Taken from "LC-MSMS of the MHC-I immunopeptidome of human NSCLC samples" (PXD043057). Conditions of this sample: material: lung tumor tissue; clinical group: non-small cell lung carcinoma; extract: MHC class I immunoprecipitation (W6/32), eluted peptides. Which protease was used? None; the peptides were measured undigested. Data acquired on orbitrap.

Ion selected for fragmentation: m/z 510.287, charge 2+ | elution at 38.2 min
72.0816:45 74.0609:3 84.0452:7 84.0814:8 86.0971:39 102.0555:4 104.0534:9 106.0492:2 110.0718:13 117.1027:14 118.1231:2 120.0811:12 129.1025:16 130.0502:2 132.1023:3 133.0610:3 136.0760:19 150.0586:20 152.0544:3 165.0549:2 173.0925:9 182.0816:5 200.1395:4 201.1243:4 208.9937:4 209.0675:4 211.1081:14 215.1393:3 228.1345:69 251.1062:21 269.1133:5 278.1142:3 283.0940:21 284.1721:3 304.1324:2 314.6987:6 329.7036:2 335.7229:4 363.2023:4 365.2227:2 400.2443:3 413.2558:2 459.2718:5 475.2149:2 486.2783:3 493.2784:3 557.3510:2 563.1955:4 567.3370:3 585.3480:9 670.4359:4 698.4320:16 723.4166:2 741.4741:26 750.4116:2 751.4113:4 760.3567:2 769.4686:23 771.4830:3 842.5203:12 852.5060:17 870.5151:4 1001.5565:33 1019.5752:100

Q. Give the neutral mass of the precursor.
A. With 1.00728 as the proton mass, (m/z − 1.00728) × 2 = 1018.559 Da.

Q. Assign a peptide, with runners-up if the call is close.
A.
  SRNKVLATM: confident

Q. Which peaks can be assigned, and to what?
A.
150.06 y1
251.11 y2
486.28 b4
585.35 b5
698.43 b6
769.47 b7
870.52 b8
304.13 y3-H2O
567.34 b5-H2O
284.17 b5-H2O^2+
852.51 b8-H2O
557.35 a5
670.44 a6
741.47 a7
842.52 a8
72.08 imm. V
74.06 imm. T
84.08 imm. K-NH3
86.10 imm. L/I
104.05 imm. M

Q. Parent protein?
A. Alpha-catulin (CTNNAL1, Q9UBT7), residues 170 to 178.

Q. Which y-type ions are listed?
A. y1 and y2.

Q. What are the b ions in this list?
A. b4, b5, b6, b7 and b8.

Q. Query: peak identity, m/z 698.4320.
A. Peak m/z 698.4320 -> b6: the first 6 residues (SRNKVL), charge 1+.